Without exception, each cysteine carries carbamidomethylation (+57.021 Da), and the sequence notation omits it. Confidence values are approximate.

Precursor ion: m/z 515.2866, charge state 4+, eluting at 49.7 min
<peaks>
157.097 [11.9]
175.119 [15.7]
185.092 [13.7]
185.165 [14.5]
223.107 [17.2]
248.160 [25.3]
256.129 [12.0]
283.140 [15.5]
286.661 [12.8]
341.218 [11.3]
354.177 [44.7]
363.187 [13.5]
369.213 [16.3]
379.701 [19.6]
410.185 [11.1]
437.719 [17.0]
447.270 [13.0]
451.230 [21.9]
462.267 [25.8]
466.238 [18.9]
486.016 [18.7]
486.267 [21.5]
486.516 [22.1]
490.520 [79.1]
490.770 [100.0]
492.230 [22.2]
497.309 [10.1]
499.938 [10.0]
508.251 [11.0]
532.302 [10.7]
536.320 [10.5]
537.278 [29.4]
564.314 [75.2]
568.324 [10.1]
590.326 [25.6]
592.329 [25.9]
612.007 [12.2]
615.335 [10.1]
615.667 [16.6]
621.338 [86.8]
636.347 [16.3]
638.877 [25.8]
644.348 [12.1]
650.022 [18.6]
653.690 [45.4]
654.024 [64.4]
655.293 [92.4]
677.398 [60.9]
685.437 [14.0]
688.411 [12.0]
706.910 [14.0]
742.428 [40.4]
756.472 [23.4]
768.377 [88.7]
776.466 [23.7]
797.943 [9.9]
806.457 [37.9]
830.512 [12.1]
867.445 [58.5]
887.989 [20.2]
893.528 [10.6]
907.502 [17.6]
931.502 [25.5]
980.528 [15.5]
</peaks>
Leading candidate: VPSYQALLRGVFHQTVSR
Certainty: firm
Alternative assignments: none found
Molecular formula: C93H148N28O25; Theoretical neutral mass: 2057.1170 Da; Intensity explained: 37%; Backbone bonds with an ion: 9 of 17; Source protein: Collagen alpha-1(VI) chain (COL6A1, P12109); Taxon: Homo sapiens; Observed mass: 2057.117 Da; Order taken from the database: L7-H13, T15-S17
Fragment assignments:
<peaks>
157.097 [11.9] ?
175.119 [15.7] y1
185.092 [13.7] ?
185.165 [14.5] ?
223.107 [17.2] ?
248.160 [25.3] ?
256.129 [12.0] ?
283.140 [15.5] ?
286.661 [12.8] y5-H2O++
341.218 [11.3] ?
354.177 [44.7] ?
363.187 [13.5] ?
369.213 [16.3] ?
379.701 [19.6] ?
410.185 [11.1] ?
437.719 [17.0] ?
447.270 [13.0] ?
451.230 [21.9] ?
462.267 [25.8] y4
466.238 [18.9] ?
486.016 [18.7] ?
486.267 [21.5] ?
486.516 [22.1] ?
490.520 [79.1] y17++++
490.770 [100.0] y17++++ 13C
492.230 [22.2] ?
497.309 [10.1] ?
499.938 [10.0] ?
508.251 [11.0] ?
532.302 [10.7] ?
536.320 [10.5] ?
537.278 [29.4] ?
564.314 [75.2] ?
568.324 [10.1] ?
590.326 [25.6] y5
592.329 [25.9] y15+++
612.007 [12.2] ?
615.335 [10.1] ?
615.667 [16.6] ?
621.338 [86.8] y16+++
636.347 [16.3] ?
638.877 [25.8] ?
644.348 [12.1] ?
650.022 [18.6] ?
653.690 [45.4] y17+++
654.024 [64.4] y17+++ 13C
655.293 [92.4] ?
677.398 [60.9] ?
685.437 [14.0] ?
688.411 [12.0] ?
706.910 [14.0] y12++
742.428 [40.4] y13++
756.472 [23.4] ?
768.377 [88.7] ?
776.466 [23.7] ?
797.943 [9.9] y14-NH3++
806.457 [37.9] y14++
830.512 [12.1] ?
867.445 [58.5] ?
887.989 [20.2] y15++
893.528 [10.6] ?
907.502 [17.6] ?
931.502 [25.5] y16++
980.528 [15.5] ?
</peaks>
Probably mixed in: LGFHLPLEVAYQR, 3+, precursor 514.95. Ions: 466.238 is y3, 537.278 is y4, 568.324 is b5, 636.347 is y5, 907.502 is b8

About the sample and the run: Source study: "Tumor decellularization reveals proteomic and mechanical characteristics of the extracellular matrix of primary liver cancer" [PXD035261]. Sampled organism(s): Homo sapiens. Cleaved with trypsin. Fragment spectra were generated by HCD and measured on Orbitrap Fusion Lumos.